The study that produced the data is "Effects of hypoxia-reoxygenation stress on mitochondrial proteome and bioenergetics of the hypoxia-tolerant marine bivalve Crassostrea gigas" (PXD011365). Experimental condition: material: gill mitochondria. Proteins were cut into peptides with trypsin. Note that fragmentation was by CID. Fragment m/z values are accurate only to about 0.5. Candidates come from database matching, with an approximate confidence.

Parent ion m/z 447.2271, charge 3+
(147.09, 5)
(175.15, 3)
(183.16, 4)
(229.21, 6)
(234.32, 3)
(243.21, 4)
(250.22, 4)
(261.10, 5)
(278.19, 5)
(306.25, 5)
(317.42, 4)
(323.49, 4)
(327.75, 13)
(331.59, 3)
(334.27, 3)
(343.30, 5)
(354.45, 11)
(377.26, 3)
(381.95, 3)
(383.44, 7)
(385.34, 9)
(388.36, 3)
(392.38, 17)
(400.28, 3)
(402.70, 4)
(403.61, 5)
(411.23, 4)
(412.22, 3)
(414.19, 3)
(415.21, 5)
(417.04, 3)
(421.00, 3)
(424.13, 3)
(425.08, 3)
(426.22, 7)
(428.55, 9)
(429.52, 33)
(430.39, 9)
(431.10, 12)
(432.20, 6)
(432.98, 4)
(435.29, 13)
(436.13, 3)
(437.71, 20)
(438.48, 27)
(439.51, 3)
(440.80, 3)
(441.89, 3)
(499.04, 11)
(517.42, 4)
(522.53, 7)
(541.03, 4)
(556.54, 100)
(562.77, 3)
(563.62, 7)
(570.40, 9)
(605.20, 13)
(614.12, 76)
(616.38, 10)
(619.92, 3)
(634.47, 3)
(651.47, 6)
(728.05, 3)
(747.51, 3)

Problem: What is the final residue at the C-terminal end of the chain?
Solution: Residue: arginine (R).

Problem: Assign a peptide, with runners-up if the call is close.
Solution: IDDNVEPERPR (99%)

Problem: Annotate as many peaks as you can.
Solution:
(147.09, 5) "none"
(175.15, 3) "y1"
(183.16, 4) "none"
(229.21, 6) "b2"
(234.32, 3) "none"
(243.21, 4) "none"
(250.22, 4) "none"
(261.10, 5) "none"
(278.19, 5) "none"
(306.25, 5) "none"
(317.42, 4) "none"
(323.49, 4) "none"
(327.75, 13) "y5++"
(331.59, 3) "none"
(334.27, 3) "none"
(343.30, 5) "none"
(354.45, 11) "none"
(377.26, 3) "none"
(381.95, 3) "none"
(383.44, 7) "none"
(385.34, 9) "none"
(388.36, 3) "none"
(392.38, 17) "y6++ or b7++"
(400.28, 3) "none"
(402.70, 4) "none"
(403.61, 5) "none"
(411.23, 4) "none"
(412.22, 3) "none"
(414.19, 3) "none"
(415.21, 5) "none"
(417.04, 3) "none"
(421.00, 3) "none"
(424.13, 3) "none"
(425.08, 3) "none"
(426.22, 7) "none"
(428.55, 9) "none"
(429.52, 33) "none"
(430.39, 9) "none"
(431.10, 12) "none"
(432.20, 6) "none"
(432.98, 4) "none"
(435.29, 13) "none"
(436.13, 3) "none"
(437.71, 20) "none"
(438.48, 27) "none"
(439.51, 3) "none"
(440.80, 3) "none"
(441.89, 3) "none"
(499.04, 11) "y8++"
(517.42, 4) "none"
(522.53, 7) "none"
(541.03, 4) "none"
(556.54, 100) "y9++"
(562.77, 3) "none"
(563.62, 7) "none"
(570.40, 9) "none"
(605.20, 13) "none"
(614.12, 76) "y10++"
(616.38, 10) "none"
(619.92, 3) "none"
(634.47, 3) "none"
(651.47, 6) "none"
(728.05, 3) "none"
(747.51, 3) "none"

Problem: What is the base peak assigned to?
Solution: The annotation at m/z 556.54 is y9++, which stands for the last 9 residues (DNVEPERPR), charge 2+.

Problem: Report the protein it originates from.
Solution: Collagen alpha-3(VI) chain (A0A8W8KTL2), residues 5327 to 5337 (not unique: other genes encoding it, 2).

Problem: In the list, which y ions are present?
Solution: y1, y5, y8, y9 and y10.